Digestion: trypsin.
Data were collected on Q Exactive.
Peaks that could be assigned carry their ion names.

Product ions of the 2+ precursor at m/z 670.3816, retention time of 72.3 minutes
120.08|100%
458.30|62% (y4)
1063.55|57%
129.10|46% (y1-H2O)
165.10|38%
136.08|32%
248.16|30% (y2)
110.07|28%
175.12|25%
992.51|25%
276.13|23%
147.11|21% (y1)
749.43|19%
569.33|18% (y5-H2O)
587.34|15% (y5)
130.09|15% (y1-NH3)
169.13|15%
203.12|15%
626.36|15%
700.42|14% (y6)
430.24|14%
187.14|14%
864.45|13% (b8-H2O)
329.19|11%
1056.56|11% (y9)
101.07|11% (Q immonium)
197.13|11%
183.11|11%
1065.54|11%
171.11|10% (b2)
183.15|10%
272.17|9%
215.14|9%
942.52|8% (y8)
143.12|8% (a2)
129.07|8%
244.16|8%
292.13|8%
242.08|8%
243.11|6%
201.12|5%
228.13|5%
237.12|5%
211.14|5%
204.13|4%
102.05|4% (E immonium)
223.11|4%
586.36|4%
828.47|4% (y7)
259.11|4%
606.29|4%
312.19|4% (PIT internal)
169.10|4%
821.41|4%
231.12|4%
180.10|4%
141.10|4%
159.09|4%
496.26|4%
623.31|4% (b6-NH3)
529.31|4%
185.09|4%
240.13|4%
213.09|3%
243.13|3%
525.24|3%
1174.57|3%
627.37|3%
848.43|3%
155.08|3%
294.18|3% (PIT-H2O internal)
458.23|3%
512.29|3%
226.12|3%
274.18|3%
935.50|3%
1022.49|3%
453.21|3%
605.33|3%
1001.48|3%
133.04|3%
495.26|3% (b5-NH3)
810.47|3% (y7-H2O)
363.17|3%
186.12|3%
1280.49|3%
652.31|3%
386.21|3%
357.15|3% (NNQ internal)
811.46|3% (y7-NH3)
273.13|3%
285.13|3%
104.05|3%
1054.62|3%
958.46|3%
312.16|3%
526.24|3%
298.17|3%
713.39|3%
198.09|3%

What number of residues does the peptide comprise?
Residue count: 12.

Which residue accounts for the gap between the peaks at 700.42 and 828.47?
The peaks are 128.05 apart, matching glutamine (Q) with residue mass 128.06.

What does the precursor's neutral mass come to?
That works out to 1338.749 Da: (m/z − 1.00728) × 2.

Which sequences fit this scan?
LGLNNQIEPITK - 0.99

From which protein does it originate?
DCP1B (MEDL_34978, A0A8S3SN39), residues 34 to 45.

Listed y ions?
y1, y2, y4, y5, y6, y7, y8 and y9.

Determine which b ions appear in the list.
b2.